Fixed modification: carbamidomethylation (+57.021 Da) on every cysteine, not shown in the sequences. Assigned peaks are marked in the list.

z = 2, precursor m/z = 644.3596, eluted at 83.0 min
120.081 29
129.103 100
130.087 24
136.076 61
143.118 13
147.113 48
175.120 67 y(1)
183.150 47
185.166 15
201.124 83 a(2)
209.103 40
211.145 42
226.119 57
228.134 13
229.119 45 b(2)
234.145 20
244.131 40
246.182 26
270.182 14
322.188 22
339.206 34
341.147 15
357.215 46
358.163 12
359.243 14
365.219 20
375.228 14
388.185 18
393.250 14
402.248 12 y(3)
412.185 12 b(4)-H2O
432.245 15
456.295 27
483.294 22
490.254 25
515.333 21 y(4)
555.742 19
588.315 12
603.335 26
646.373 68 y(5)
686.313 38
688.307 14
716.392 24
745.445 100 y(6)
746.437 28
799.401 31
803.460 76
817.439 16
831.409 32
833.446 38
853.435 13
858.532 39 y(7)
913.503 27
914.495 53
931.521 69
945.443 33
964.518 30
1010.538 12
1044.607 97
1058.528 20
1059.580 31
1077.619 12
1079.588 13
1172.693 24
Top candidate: LDNSLVMLQVR [near certain]
Modified residues: none | Formula: C55H98N16O17S | Monoisotopic mass: 1286.7017 Da | Backbone bonds with an ion: 7 of 10 | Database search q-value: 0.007 | Measured neutral mass: 1286.705 Da | Residues the ladder does not order: L1-D2, N3-S4, Q9-V10

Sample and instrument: Sample conditions: organism: Cuerna striata; material: spermatostyles (pooled from several males); extract: SDS-PAGE gel slice, in-gel tryptic digest; fraction: gel slice 2. The protein sample was treated with trypsin for digestion. The mass spectrometer was Orbitrap Fusion Lumos.